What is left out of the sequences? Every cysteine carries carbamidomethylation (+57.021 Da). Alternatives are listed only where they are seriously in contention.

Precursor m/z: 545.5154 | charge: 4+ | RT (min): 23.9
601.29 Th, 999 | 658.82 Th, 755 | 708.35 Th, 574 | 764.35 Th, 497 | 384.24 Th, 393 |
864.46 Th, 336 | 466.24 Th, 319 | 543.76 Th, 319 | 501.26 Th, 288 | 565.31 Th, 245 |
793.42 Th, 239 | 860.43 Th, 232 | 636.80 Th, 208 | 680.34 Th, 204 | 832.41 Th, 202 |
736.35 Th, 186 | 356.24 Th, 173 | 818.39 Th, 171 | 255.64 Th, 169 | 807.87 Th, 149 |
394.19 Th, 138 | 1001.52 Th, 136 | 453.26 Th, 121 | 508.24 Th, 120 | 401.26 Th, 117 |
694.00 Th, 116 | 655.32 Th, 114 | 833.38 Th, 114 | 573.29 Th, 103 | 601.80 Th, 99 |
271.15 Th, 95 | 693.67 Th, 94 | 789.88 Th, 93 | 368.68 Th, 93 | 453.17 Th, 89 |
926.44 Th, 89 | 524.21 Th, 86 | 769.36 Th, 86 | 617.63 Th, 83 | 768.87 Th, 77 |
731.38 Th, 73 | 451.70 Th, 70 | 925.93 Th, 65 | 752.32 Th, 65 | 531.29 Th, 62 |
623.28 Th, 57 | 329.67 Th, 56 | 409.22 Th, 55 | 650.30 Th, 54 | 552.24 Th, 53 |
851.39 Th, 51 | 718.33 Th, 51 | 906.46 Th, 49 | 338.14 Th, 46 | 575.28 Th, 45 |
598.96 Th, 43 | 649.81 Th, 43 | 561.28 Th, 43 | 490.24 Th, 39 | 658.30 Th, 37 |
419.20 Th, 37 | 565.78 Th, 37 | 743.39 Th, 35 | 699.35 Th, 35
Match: RGGICGYVDAEHALDVGYAR
Estimated probability: 0.99
Runners-up: -
Modified residues: only the fixed ones
Formula: C93H143N29O30S
Theoretical neutral mass: 2178.0276 Da
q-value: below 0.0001
Observed mass: 2178.032 Da
Explained peaks: 466.24 (y4+); 565.31 (y5+); 680.34 (y6+); 793.42 (y7+); 864.46 (y8+); 1001.52 (y9+); 501.26 (y9++); 565.78 (y10++); 658.82 (y12++); 708.35 (y13++); 789.88 (y14++); 818.39 (y15++); 271.15 (b3+); 384.24 (b4+); 601.29 (b6+); 764.35 (b7+); 658.30 (b12++); 807.87 (b15++); 649.81 (y12-H2O++); 650.30 (y12-NH3++); 699.35 (y13-H2O++); 356.24 (a4+); 573.29 (a6+); 736.35 (a7+); 338.14 (int(AEH)); 453.17 (int(DAEH))

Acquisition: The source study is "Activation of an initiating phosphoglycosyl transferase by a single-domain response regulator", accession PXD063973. The origin of the sample is Myxococcus xanthus DK 1622. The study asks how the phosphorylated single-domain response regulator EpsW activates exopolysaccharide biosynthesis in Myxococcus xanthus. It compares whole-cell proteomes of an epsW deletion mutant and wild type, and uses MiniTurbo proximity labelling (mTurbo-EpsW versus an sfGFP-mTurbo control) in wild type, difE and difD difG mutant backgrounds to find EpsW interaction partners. Recorded for this sample: strain: DK1622 background; material: cells. Proteins were digested with trypsin. Measured on Orbitrap Exploris 480 (HCD).